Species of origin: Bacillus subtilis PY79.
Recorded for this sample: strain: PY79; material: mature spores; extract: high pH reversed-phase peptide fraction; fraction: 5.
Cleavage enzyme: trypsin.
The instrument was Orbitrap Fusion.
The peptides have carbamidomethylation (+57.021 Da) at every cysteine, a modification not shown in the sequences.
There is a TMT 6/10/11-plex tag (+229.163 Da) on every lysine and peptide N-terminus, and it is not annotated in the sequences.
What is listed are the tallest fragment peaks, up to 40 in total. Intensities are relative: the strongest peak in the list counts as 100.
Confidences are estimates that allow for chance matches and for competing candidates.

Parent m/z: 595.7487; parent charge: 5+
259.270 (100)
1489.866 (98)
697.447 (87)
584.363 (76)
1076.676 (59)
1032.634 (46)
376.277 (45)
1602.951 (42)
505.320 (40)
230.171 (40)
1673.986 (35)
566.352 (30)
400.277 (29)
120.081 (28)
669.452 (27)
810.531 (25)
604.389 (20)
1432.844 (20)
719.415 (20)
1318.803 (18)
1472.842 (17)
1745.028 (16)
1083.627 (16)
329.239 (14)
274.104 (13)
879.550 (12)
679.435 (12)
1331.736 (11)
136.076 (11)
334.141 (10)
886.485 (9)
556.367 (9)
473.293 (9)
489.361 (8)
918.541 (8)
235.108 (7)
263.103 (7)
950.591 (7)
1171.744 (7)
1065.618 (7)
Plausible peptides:
#1 VAPSILSADFAALGNEIKDVEK (secure)
Modifications: only the fixed ones | Chemical formula: C126[13C]12H227N28[15N]3O40 | Theoretical neutral mass: 2973.6995 Da | Precursor error: +2.5 ppm | Backbone bonds with an ion: 17 of 21 | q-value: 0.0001 | Taxon: Bacillus subtilis | Observed mass: 2973.707 Da
Assigned peaks:
259.270 (100) <unknown>
1489.866 (98) <y9>
697.447 (87) <b5>
584.363 (76) <b4>
1076.676 (59) <y5>
1032.634 (46) <unknown>
376.277 (45) <y1>
1602.951 (42) <y10>
505.320 (40) <y2>
230.171 (40) <tag ion>
1673.986 (35) <y11>
566.352 (30) <b4-H2O>
400.277 (29) <b2>
120.081 (28) <imm F>
669.452 (27) <a5>
810.531 (25) <b6>
604.389 (20) <y3>
1432.844 (20) <y8>
719.415 (20) <y4>
1318.803 (18) <y7>
1472.842 (17) <y9-NH3>
1745.028 (16) <y12>
1083.627 (16) <b9>
329.239 (14) <b1>
274.104 (13) <internal SAD>
879.550 (12) <b7-H2O>
679.435 (12) <b5-H2O>
1331.736 (11) <unknown>
136.076 (11) <unknown>
334.141 (10) <internal ADF>
886.485 (9) <unknown>
556.367 (9) <a4>
473.293 (9) <internal KD>
489.361 (8) <unknown>
918.541 (8) <unknown>
235.108 (7) <internal DF-CO>
263.103 (7) <internal DF>
950.591 (7) <b8-H2O>
1171.744 (7) <y6-H2O>
1065.618 (7) <b9-H2O>